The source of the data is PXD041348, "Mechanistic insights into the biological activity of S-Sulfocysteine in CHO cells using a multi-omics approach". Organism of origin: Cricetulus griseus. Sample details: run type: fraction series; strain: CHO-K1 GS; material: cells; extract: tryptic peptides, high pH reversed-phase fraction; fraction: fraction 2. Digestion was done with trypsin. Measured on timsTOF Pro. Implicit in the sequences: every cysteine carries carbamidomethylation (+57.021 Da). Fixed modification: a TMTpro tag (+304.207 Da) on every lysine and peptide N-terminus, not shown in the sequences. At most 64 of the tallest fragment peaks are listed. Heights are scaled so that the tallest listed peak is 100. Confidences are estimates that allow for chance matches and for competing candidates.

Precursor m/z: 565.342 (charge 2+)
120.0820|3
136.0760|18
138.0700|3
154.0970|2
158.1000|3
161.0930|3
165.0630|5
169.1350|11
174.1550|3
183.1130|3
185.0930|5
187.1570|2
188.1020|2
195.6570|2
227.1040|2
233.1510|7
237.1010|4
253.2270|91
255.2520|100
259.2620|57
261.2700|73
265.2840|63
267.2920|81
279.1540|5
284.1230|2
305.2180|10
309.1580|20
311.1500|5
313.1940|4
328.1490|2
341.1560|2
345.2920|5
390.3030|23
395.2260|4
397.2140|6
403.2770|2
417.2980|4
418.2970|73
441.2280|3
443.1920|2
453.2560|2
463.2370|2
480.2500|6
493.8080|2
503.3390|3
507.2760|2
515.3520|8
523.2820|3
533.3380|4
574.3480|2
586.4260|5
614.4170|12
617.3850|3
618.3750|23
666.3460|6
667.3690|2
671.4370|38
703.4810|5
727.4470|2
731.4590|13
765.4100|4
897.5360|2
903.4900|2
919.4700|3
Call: IPVGPETL 95%
Modifications: only the fixed ones
Share of listed intensity explained: 20%
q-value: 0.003
Precursor neutral mass: 1128.669 Da
Order taken from the database: P5-E6, T7-L8
Peak identities: 233.15 -> y2, 390.30 -> a1, 418.30 -> b1, 441.23 -> y4-H2O, 515.35 -> b2, 586.43 -> a3, 614.42 -> b3, 671.44 -> b4, 897.54 -> b6